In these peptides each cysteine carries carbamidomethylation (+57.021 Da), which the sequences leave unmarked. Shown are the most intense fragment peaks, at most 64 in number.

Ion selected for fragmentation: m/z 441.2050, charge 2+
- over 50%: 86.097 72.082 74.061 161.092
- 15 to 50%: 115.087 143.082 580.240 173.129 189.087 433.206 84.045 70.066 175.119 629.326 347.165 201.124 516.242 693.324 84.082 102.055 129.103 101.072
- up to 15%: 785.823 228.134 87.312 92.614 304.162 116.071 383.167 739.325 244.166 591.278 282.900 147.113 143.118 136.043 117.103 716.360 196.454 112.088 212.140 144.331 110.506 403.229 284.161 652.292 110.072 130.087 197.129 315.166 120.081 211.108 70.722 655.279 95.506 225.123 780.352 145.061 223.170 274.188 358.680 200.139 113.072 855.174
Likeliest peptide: TSLM[+15.9949]EER
P(correct): 99%
Modifications: oxidation on M4 | Elemental formula: C34H60N10O15S | Monoisotopic mass: 880.3960 Da | Share of listed intensity explained: 45% | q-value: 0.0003 | Protein match: CAP-Gly domain containing linker protein 1 (CLIP1, A0A671VVG4) | Neutral mass: 880.395 Da | Stretches of unproven order: none
Interpreted peaks: 74.06 = a1, 84.05 = imm(E-H2O), 86.10 = imm(L/I), 102.06 = imm(E), 112.09 = imm(R-NH3), 161.09 = a2, 175.12 = y1, 189.09 = b2, 284.16 = b3-H2O, 304.16 = y2, 315.17 = y5-CH4SO 2+, 347.17 = y5 2+, 433.21 = y3, 516.24 = y4-CH4SO, 580.24 = y4, 629.33 = y5-CH4SO, 693.32 = y5, 716.36 = y6-CH4SO, 780.35 = y6

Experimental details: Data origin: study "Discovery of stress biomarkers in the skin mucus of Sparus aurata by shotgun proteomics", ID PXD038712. The material is from Sparus aurata. Sample details: material: skin mucus; treatment: hypoxia. Proteolytic enzyme: trypsin. Tandem mass spectra were obtained on Q Exactive.